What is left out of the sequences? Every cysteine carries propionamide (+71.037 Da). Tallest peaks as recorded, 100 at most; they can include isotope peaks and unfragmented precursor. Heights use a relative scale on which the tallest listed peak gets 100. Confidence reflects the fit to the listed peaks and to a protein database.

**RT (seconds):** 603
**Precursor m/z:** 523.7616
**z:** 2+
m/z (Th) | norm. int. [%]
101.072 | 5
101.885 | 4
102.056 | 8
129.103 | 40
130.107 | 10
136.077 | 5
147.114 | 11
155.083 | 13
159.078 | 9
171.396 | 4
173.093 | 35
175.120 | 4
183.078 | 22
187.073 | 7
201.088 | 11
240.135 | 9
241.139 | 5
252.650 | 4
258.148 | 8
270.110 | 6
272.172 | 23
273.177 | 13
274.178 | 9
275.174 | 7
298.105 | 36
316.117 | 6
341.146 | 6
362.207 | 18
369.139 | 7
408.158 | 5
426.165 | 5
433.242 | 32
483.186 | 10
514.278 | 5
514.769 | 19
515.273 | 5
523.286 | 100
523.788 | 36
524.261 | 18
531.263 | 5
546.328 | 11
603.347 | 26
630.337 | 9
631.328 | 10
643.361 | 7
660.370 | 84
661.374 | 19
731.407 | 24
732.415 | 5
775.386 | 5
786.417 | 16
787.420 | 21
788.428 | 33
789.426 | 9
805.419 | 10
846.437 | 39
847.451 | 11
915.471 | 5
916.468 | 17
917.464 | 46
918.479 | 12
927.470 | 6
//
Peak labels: 147.114 = y1 +K; 275.174 = y2 +Q; 362.207 = y3 +S; 433.242 = y4 +A; 546.328 = y5 +I; 603.347 = y6 +G; 660.370 = y7 +G; 731.407 = y8 +A; 846.437 = y9 +N[Deamidated]; 917.464 = y10 +A; 201.088 = b2 +EA; 316.117 = b3 +N[Deamidated]; 129.103 = y1-H2O; 258.148 = y2-NH3; 183.078 = b2-H2O; 298.105 = b3-H2O; 369.139 = b4-H2O; 426.165 = b5-H2O; 483.186 = b6-H2O; 102.056 = a1; 173.093 = a2; 159.078 = int(AS); 187.073 = int(AN[Deamidated]); 101.072 = Q immonium; 130.107 = y1-H2O iso1; 661.374 = y7 iso1; 732.415 = y8 iso1
Best candidate: EAN[Deamidated]AGGIASQK (99%)
PTMs: deamidation on N3
Calculated mass: 1045.5040 Da
Precursor error: +4.4 ppm
Explained intensity: 54%
Backbone bonds with an ion: 10 of 10
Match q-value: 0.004
Neutral mass: 1045.509 Da

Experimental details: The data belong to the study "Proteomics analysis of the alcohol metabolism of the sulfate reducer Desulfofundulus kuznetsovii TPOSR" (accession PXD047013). This sample is of Desulfofundulus sp. TPOSR origin. Recorded for this sample: strain: TPOSR (DSM 110707); genome: GCF_011393055.1; material: cells; treatment: lactate (20 mM) as electron donor; time: mid-exponential phase. Proteins were cut into peptides with trypsin. The mass spectrometer used was Orbitrap Exploris 480, with HCD as the fragmentation method.